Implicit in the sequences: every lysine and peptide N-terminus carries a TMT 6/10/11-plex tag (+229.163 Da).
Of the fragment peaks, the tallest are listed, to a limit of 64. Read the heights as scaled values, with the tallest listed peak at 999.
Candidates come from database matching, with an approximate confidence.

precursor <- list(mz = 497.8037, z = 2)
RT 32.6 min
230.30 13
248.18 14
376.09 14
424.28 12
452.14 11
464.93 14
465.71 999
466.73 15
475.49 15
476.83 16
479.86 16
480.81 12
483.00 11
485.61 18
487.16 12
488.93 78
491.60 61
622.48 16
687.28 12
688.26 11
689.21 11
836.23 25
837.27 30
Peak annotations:
488.93 p-18(2+)
Matches:
#1 IHTAPAR (weak, 60%)
Measured neutral mass: 993.593 Da

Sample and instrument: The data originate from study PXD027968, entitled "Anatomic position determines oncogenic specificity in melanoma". Source organism: Homo sapiens. Conditions of this sample: strain: WM3918; material: melanoma cells; genotype: CRKL overexpression; extract: anti-V5 immunoprecipitation; multiplexed groups: V5-tagged CRKL bait (6 replicates) and untagged CRKL control (5 replicates). Protease used: trypsin. Instrument used: Orbitrap Fusion Lumos. Fragmentation used: CID. Fragment m/z values are accurate only to about 0.5.